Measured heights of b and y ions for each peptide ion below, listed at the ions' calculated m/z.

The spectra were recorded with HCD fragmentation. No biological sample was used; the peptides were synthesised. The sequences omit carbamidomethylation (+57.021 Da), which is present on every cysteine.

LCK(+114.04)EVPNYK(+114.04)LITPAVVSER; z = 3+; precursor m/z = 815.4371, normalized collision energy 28
1473.752 (40) (b10) / 1360.668 (40) (b9) /
1326.774 (40) (y11) / 1118.530 (120) (b8) /
1086.095 (110) (y17^2+) / 1084.636 (480) (y10) /
971.552 (670) (y9) / 955.467 (60) (b7) /
900.504 (70) (y15^2+) / 858.468 (920) (y8) /
850.970 (370) (y14^2+) / 793.922 (110) (b11^2+) /
757.420 (1000) (y7) / 744.371 (510) (b5) /
737.380 (160) (b10^2+) / 680.838 (120) (b9^2+) /
663.891 (90) (y11^2+) / 660.367 (50) (y6) /
645.302 (120) (b4) / 589.330 (80) (y5) /
516.260 (70) (b3) / 490.262 (50) (y4) /
429.738 (60) (y8^2+) / 391.194 (70) (y3) /
379.214 (100) (y7^2+) / 274.122 (110) (b2) /
175.119 (90) (y1)

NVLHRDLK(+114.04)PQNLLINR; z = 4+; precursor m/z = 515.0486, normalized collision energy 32
1090.612 (90) (b8) / 967.568 (60) (y8) /
870.516 (30) (y7) / 848.474 (60) (b7) /
771.929 (90) (b12^2+) / 742.457 (130) (y6) /
735.390 (30) (b6) / 715.387 (210) (b11^2+) /
658.365 (150) (b10^2+) / 628.414 (150) (y5) /
620.363 (20) (b5) / 615.359 (20) (y14^3+) /
577.664 (30) (y13^3+) / 545.809 (50) (b8^2+) /
515.330 (1000) (y4) / 514.955 (20) (b12^3+) /
484.288 (40) (y8^2+) / 477.260 (20) (b11^3+) /
439.246 (50) (b10^3+) / 424.741 (20) (b7^2+) /
402.246 (760) (y3) / 368.198 (20) (b6^2+) /
327.203 (30) (b3) / 289.162 (130) (y2) /
258.169 (10) (y4^2+) / 214.119 (150) (b2) /
201.627 (30) (y3^2+) / 175.119 (100) (y1)

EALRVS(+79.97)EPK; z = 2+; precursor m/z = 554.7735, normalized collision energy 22
908.460 (60) (y7) / 865.382 (260) (b7) /
795.376 (40) (y6) / 639.275 (50) (y5) /
569.341 (210) (b5) / 540.207 (130) (y4) /
490.252 (80) (y8^2+) / 470.272 (150) (b4) /
454.734 (100) (y7^2+) / 398.192 (30) (y6^2+) /
373.208 (130) (y3) / 244.166 (1000) (y2) /
201.087 (50) (b2) / 147.113 (60) (y1)

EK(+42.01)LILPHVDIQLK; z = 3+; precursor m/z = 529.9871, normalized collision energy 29
1062.631 (50) (y9) / 949.547 (400) (y8) /
852.494 (180) (y7) / 715.435 (200) (y6) /
664.882 (50) (b11^2+) / 644.903 (500) (y11^2+) /
639.408 (150) (b5) / 616.366 (90) (y5) /
588.361 (180) (y10^2+) / 531.819 (340) (y9^2+) /
526.324 (70) (b4) / 475.277 (1000) (y8^2+) /
437.263 (60) (b7^2+) / 426.751 (170) (y7^2+) /
413.239 (190) (b3) / 300.155 (320) (b2) /
260.197 (170) (y2) / 147.113 (220) (y1)

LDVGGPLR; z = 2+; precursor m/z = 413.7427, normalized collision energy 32
713.394 (490) (y7) / 598.367 (730) (y6) /
499.299 (1000) (y5) / 442.277 (210) (y4) /
385.256 (70) (y3) / 288.203 (110) (y2) /
229.118 (320) (b2) / 175.119 (640) (y1)

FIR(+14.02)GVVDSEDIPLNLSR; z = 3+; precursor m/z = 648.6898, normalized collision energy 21
1245.647 (190) (b11) / 1132.563 (300) (b10) /
1017.536 (20) (b9) / 927.526 (70) (y8) /
888.494 (10) (b8) / 842.455 (20) (y15^2+) /
841.959 (10) (b15^2+) / 812.499 (30) (y7) /
801.462 (30) (b7) / 699.415 (1000) (y6) /
686.435 (30) (b6) / 671.854 (20) (b12^2+) /
623.327 (220) (b11^2+) / 602.362 (40) (y5) /
566.785 (600) (b10^2+) / 509.272 (50) (b9^2+) /
489.278 (40) (y4) / 444.751 (10) (b8^2+) /
406.753 (50) (y7^2+) / 375.235 (10) (y3) /
350.211 (560) (y6^2+) / 262.151 (20) (y2)

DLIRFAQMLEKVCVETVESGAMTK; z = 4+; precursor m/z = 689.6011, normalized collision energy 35
1217.635 (300) (b10) / 1151.561 (80) (y11) /
1088.592 (250) (b9) / 975.508 (350) (b8) /
923.450 (320) (y9) / 916.974 (230) (b15^2+) /
852.452 (110) (b14^2+) / 844.468 (620) (b7) /
822.403 (420) (y8) / 802.918 (180) (b13^2+) /
723.334 (1000) (y7) / 722.903 (160) (b12^2+) /
716.409 (250) (b6) / 673.368 (250) (b11^2+) /
645.372 (170) (b5) / 594.292 (880) (y6) /
507.260 (360) (y5) / 498.303 (140) (b4) /
450.238 (80) (y4) / 422.737 (90) (b7^2+) /
379.201 (240) (y3) / 342.202 (120) (b3) /
248.160 (400) (y2) / 229.118 (870) (b2) /
147.113 (590) (y1)

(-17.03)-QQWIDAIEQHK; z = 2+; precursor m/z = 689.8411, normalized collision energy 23
1232.569 (50) (b10) / 1139.584 (50) (y9) /
967.452 (10) (b8) / 953.505 (240) (y8) /
840.421 (1000) (y7) / 838.409 (70) (b7) /
725.394 (330) (y6) / 654.357 (200) (y5) /
654.288 (130) (b5) / 570.296 (410) (y9^2+) /
541.273 (410) (y4) / 539.261 (340) (b4) /
477.256 (160) (y8^2+) / 426.177 (960) (b3) /
420.714 (20) (y7^2+) / 412.230 (140) (y3) /
284.172 (150) (y2) / 240.098 (80) (b2) /
147.113 (90) (y1)

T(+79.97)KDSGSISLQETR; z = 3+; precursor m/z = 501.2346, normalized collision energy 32
856.345 (20) (b8) / 769.313 (30) (b7) /
733.384 (830) (y6) / 656.229 (70) (b6) /
646.352 (430) (y5) / 533.268 (1000) (y4) /
405.209 (300) (y3) / 323.680 (30) (y5^2+) /
276.167 (270) (y2) / 267.138 (40) (y4^2+) /
175.119 (110) (y1)

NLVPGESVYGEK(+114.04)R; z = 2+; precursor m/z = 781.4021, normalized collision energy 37
1334.670 (40) (y11) / 1235.601 (1000) (y10) /
1138.549 (180) (y9) / 1081.527 (70) (y8) /
952.485 (160) (y7) / 865.453 (70) (y6) /
766.384 (230) (y5) / 618.304 (70) (y10^2+) /
603.321 (140) (y4) / 417.257 (120) (y2) /
327.203 (200) (b3) / 228.134 (360) (b2) /
175.119 (110) (y1)